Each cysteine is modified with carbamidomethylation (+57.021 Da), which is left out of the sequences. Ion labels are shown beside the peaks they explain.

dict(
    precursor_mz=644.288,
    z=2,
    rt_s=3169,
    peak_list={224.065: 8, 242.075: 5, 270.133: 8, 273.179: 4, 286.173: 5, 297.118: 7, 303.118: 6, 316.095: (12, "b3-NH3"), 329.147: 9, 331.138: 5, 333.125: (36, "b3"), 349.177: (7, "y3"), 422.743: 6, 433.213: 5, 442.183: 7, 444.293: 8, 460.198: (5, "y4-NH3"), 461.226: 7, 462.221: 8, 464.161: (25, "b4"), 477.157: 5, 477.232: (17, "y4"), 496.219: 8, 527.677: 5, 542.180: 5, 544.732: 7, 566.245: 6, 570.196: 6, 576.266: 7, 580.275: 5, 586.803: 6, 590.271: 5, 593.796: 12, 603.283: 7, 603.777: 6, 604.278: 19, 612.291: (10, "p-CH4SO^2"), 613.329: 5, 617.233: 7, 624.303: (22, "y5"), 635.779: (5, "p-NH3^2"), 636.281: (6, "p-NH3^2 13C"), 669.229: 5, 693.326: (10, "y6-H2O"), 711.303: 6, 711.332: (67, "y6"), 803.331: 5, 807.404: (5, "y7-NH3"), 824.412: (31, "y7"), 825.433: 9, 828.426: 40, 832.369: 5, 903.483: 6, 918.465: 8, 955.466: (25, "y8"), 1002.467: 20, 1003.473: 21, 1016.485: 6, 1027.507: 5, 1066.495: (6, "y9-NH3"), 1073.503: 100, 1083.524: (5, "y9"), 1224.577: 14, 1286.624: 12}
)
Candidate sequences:
1. M[+15.9949]GQMLSFQDSK: 99%
PTMs: oxidation on M1
Calculated mass: 1286.5635 Da
Explained intensity: 38%
From protein: Atypical kinase COQ8, mitochondrial (coq8, Q92338)
Location: 243-253
Taxon: Schizosaccharomyces pombe
Measured neutral mass: 1286.561 Da

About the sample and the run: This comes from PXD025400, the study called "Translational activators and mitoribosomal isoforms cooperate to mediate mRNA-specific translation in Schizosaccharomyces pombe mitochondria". The analysed material came from Schizosaccharomyces pombe 927. Experimental condition: material: mitochondria; extract: anti-cMyc immunoprecipitate. Proteins were proteolysed with trypsin. The spectra were recorded on timsTOF Pro.